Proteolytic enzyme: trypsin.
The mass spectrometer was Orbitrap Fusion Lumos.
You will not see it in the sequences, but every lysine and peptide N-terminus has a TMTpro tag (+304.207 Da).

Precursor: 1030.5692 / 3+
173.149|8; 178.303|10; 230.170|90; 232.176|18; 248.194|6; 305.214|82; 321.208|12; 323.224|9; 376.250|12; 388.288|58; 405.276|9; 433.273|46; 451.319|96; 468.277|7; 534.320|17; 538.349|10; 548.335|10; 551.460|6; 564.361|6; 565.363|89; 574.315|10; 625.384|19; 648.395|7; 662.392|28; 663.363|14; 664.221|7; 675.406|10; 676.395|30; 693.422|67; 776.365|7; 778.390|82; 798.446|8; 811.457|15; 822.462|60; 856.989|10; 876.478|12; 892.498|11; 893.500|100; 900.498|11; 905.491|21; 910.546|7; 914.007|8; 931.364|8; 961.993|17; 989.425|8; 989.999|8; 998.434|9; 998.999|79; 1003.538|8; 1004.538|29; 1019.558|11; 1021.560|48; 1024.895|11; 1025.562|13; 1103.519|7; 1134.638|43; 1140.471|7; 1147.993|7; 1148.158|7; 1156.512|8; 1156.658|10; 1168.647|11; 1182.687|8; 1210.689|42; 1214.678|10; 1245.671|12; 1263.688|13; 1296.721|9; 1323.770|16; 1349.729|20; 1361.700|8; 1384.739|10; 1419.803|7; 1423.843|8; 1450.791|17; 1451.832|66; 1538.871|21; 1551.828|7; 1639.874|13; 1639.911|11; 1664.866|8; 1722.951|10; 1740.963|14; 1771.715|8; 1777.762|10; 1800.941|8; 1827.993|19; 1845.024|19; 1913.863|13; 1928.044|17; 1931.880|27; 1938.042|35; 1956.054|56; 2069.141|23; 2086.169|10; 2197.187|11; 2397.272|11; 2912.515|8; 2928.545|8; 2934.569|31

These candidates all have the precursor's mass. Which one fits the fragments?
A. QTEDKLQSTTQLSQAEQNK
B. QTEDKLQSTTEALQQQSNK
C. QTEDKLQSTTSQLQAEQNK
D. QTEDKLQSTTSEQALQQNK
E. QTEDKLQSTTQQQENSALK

C: QTEDKLQSTTSQLQAEQNK. Compare the matched b and y ions: 25 for A, 17 for B, 27 for C, 20 for D and 16 for E.

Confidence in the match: 99%
Ions assigned: 305.214: whole tag, 405.276: a(1), 433.273: b(1), 451.319: y(1), 534.320: b(2), 548.335: y(2)-NH3, 565.363: y(2), 662.392: b(6)++, 663.363: b(3), 675.406: y(3)-H2O, 676.395: y(3)-NH3, 693.422: y(3), 778.390: b(4), 811.457: b(9)-H2O++, 822.462: y(4), 876.478: y(5)-NH3, 893.500: y(5), 905.491: b(11)-H2O++, 1004.538: y(6)-NH3, 1021.560: y(6), 1024.895: precursor-NH3+++, 1134.638: y(7), 1156.658: y(15)++, 1210.689: b(5), 1245.671: y(8)-NH3, 1323.770: b(6), 1349.729: y(9), 1423.843: a(7), 1450.791: y(10), 1451.832: b(7), 1538.871: b(8), 1551.828: y(11), 1639.911: b(9), 1722.951: b(10)-H2O, 1740.963: b(10), 1827.993: b(11), 1928.044: a(12), 1938.042: b(12)-H2O, 1956.054: b(12), 2069.141: b(13), 2197.187: b(14), 2397.272: b(16)